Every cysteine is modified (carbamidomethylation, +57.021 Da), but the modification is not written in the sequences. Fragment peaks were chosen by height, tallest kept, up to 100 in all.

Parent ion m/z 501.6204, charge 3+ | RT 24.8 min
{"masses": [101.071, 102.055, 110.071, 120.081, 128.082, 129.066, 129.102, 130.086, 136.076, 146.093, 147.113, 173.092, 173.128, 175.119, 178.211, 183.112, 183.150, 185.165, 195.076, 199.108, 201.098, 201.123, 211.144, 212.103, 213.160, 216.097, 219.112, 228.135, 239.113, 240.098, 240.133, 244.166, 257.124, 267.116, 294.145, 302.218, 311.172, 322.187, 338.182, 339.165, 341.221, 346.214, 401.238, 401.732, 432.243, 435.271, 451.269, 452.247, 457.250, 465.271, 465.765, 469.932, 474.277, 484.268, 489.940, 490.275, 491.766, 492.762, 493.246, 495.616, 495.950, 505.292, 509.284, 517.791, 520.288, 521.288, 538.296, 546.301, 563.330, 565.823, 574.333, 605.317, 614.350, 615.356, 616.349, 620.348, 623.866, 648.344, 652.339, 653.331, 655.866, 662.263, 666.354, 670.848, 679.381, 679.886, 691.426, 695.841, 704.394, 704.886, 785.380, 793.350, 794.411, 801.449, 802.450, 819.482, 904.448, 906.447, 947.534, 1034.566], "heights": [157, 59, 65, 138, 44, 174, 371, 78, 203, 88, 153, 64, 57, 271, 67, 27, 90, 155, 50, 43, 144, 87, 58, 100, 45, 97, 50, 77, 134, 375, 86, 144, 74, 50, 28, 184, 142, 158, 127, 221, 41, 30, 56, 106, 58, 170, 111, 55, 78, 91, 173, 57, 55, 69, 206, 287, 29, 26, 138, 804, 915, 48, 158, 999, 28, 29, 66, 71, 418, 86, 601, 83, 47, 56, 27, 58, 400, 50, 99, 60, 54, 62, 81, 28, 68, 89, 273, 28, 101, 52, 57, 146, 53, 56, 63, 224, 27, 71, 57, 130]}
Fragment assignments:
101.07: a1
120.08: immonium F
173.13: internal-IS-CO
175.12: y1
183.11: internal-IS-H2O
185.17: internal-VI-CO
201.12: internal-IS
213.16: internal-VI
216.10: internal-SQ
228.14: internal-QV
239.11: b2-H2O
240.10: b2-NH3
257.12: b2
322.19: y2
338.18: b3-H2O
339.17: b3-NH3
341.22: internal-QVI
346.21: y5++
401.73: y6-NH3++
435.27: y3
451.27: b4-H2O
452.25: b4-NH3
465.77: y7-NH3++
474.28: y7++
495.62: prec-H2O+++
495.95: prec-H2O+++ M+1
517.79: y8++
538.30: b5-H2O
546.30: y4-NH3
563.33: y4
565.82: y9-NH3++
574.33: y9++
615.36: y10-NH3++
623.87: y10++
655.87: b11-H2O++
666.35: b6-H2O
679.38: y11-NH3++
679.89: y11-NH3++ M+1
691.43: y5
794.41: b7-H2O
802.45: y6-NH3
819.48: y6
947.53: y7
1034.57: y8
Sequence: QQVISQQKQIFR - almost certain, 99%
Formula: C66H111N21O19 | Theoretical neutral mass: 1501.8365 Da | Bond coverage: 10 of 11 | Measured neutral mass: 1501.839 Da | Termini: one end was not made by the enzyme | Order not shown by the fragments: none

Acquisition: Conditions of this sample: run type: standard; material: synthetic tryptic peptide pool. MS instrument: Orbitrap Fusion ETD | fragmentation: HCD. No biological sample was used; the peptides were synthesised.